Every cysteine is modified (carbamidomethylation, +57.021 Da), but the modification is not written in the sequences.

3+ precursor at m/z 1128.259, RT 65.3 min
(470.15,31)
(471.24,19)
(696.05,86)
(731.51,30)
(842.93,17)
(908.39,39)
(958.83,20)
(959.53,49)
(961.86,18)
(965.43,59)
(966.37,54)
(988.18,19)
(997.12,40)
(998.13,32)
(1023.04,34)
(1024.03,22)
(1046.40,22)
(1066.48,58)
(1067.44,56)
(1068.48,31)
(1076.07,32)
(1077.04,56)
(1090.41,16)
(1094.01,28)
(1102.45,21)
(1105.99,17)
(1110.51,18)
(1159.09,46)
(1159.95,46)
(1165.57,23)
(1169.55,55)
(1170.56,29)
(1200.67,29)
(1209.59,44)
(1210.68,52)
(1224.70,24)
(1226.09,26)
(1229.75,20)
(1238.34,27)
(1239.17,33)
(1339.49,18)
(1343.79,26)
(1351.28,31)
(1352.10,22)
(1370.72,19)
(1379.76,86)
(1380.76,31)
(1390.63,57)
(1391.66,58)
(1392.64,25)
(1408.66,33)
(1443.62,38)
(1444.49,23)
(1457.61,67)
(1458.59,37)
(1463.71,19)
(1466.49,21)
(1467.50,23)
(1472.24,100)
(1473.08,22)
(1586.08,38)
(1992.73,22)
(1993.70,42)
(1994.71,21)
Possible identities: no confident match
Observed mass: 3381.755 Da

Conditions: Sample details: material: liver. Digestion of the proteins employed trypsin. The method of fragmentation was CID. Fragments were measured at unit resolution, so match them within 0.5 m/z.